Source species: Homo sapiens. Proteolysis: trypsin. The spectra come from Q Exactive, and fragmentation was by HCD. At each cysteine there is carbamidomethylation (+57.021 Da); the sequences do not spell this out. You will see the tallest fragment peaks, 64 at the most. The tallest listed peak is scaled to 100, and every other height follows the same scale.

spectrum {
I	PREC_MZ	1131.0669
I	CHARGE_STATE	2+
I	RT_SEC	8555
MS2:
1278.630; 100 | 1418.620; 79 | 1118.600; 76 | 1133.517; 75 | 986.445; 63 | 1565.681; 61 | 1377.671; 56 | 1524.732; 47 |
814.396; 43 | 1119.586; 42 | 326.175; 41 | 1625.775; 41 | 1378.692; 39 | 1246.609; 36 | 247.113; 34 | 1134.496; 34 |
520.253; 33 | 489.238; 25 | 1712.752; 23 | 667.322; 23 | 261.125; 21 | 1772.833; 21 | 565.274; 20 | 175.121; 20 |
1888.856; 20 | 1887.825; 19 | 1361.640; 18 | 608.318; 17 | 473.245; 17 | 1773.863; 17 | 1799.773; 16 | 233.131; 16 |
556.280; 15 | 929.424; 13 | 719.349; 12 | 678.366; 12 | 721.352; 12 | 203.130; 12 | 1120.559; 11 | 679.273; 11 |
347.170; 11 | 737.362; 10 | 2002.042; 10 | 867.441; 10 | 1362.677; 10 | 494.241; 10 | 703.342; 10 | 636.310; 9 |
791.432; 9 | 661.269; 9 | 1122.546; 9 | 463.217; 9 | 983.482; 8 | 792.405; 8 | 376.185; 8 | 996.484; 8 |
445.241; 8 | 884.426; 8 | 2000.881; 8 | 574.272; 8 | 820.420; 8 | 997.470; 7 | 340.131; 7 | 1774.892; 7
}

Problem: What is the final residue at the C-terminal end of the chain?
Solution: Arginine, R.

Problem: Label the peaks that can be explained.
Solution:
175.12  y1 +R
347.17  y3 +GD
494.24  y4 +F
565.27  y5 +A
678.37  y6 +I
791.43  y7 +I
1118.60  y10 +PTE
1278.63  y11 +C
1377.67  y12 +V
1524.73  y13 +F
1625.78  y14 +T
1772.83  y15 +F
261.13  b2 +YP
489.24  b4 +LD
636.31  b5 +F
737.36  b6 +T
884.43  b7 +F
983.48  b8 +V
719.35  b6-18
233.13  a2
1122.55  p-17^2
326.18  PLD internal
473.25  PLDF internal

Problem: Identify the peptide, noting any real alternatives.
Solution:
#1 YPLDFTFVCPTEIIAFGDR: 99%

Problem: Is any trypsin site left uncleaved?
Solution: Missed sites: 0.

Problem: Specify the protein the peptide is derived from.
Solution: Peroxiredoxin-4 (PRDX4, Q13162), residues 116 to 134.

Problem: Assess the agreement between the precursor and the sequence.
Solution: Referenced to the computed m/z of 1131.0510, the error is +14.1 ppm.